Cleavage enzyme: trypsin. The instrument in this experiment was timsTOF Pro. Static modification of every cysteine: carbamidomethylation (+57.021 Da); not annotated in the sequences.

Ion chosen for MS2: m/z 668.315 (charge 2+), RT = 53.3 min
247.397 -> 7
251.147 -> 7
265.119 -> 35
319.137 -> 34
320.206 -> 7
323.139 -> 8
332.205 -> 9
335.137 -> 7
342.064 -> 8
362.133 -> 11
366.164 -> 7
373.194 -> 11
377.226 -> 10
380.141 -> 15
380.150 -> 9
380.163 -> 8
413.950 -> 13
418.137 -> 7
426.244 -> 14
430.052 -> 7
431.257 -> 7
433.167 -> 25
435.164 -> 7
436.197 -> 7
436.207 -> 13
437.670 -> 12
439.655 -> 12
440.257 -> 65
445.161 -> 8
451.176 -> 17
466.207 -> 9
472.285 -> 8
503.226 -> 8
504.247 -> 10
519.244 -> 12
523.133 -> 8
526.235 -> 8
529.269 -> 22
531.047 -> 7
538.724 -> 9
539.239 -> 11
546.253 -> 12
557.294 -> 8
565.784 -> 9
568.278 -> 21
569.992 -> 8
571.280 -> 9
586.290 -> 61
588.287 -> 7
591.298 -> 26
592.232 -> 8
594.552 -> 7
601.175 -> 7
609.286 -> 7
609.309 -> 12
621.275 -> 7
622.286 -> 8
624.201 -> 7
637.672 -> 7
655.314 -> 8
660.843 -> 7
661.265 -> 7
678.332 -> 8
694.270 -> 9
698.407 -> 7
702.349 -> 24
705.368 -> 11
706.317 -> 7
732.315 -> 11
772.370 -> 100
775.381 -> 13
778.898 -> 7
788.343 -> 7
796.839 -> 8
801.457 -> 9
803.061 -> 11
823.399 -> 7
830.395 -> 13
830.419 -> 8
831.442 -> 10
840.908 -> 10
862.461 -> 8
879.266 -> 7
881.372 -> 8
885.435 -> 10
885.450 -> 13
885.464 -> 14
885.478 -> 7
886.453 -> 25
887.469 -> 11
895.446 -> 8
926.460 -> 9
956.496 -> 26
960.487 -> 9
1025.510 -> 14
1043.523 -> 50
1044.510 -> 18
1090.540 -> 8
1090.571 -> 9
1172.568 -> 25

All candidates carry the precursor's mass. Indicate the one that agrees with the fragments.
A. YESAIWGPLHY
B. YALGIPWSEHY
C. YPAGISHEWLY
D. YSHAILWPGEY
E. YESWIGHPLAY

A, YESAIWGPLHY. Compare the matched b and y ions: 10 for A, 2 for B, 1 for C, 2 for D and 4 for E.

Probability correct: 0.99
Identified fragments: 265.12 a2, 319.14 y2, 362.13 b3-H2O, 380.14 b3, 433.17 b4-H2O, 451.18 b4, 529.27 y4, 546.25 b5-H2O, 586.29 y5, 732.32 b6-H2O, 772.37 y6, 885.46 y7, 956.50 y8, 1025.51 y9-H2O, 1043.52 y9, 1172.57 y10